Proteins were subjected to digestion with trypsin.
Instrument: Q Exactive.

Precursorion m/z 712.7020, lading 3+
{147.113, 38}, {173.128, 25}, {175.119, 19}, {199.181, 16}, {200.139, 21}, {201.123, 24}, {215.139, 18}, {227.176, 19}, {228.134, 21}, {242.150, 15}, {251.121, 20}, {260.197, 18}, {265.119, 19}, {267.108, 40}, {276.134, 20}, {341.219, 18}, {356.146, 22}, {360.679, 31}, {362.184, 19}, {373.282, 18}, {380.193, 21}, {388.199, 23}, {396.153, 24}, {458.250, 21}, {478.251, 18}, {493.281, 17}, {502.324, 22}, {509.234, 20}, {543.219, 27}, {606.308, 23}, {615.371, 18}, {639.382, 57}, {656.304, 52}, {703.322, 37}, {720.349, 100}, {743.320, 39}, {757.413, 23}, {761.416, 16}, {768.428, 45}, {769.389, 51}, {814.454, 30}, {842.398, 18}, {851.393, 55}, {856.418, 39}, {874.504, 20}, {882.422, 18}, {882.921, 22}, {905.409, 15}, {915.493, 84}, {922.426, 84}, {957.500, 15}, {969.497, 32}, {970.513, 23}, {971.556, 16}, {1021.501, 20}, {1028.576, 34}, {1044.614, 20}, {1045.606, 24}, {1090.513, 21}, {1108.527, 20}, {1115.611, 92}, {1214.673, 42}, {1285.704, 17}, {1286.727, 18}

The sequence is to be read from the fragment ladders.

The precursor has m/z 712.7020 and charge 3+, which gives a neutral mass of 2135.084 Da.

y series, reading in from the C-terminus, initial value water plus a proton (19.018):
y1 147.113: +128.095 = K
y2 260.197: +113.084 = L/I
y3 373.282: +113.085 = L/I
y4 502.324: +129.042 = E
y5 639.382: +137.058 = H
y6 768.428: +129.046 = E
y7 915.493: +147.065 = F
y8 1028.576: +113.083 = L/I
y9 1115.611: +87.035 = S
y10 1214.673: +99.062 = V
y11 1285.704: +71.031 = A
MH+ minus the last y ion: 850.39 = a stretch that the mass alone does not identify

b series, N-terminal residue first, counted from a proton (1.007):
b2 200.139: +199.132 = possibly A + K
b4 478.251: +278.112 = possibly F + M
b5 606.308: +128.057 = Q
b6 720.349: +114.041 = N
b7 851.393: +131.044 = M
b8 922.426: +71.033 = A
b9 1021.501: +99.075 = V
b10 1108.527: +87.026 = S

These steps get as far as [199.132 Da][278.112 Da]QNMAVSLFEHELLK, leaving the gaps open. Each L may be isoleucine.

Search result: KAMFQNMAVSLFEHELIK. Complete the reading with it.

The gap of 199.132 is KA, calculated 199.132.
The gap of 278.112 is MF, calculated 278.109.
Its calculated mass is 2135.091 Da, and the precursor gives 2135.084.

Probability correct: 0.99
Ions assigned: 720.349 = b6, 1115.611 = y9, 915.493 = y7, 922.426 = b8, 639.382 = y5, 851.393 = b7, 768.428 = y6, 1214.673 = y10, 267.108 = internal-EH, 147.113 = y1, 703.322 = b6-NH3, 1028.576 = y8, 360.679 = b6²⁺, 543.219 = internal-FEHE, 173.128 = internal-SL-CO, 201.123 = internal-SL, 396.153 = internal-EHE, 606.308 = b5, 502.324 = y4, 882.921 = b15²⁺ 13C, 458.250 = y7²⁺, 1090.513 = b10-H2O, 200.139 = b2, 380.193 = internal-HEL, 1021.501 = b9, 509.234 = internal-EHEL, 276.134 = internal-FQ, 1108.527 = b10, 227.176 = internal-LI, 362.184 = internal-HEL-H2O, 882.422 = b15²⁺, 478.251 = b4, 260.197 = y2, 373.282 = y3, 1285.704 = y11, 493.281 = internal-HELI, 199.181 = internal-LI-CO, 905.409 = b8-NH3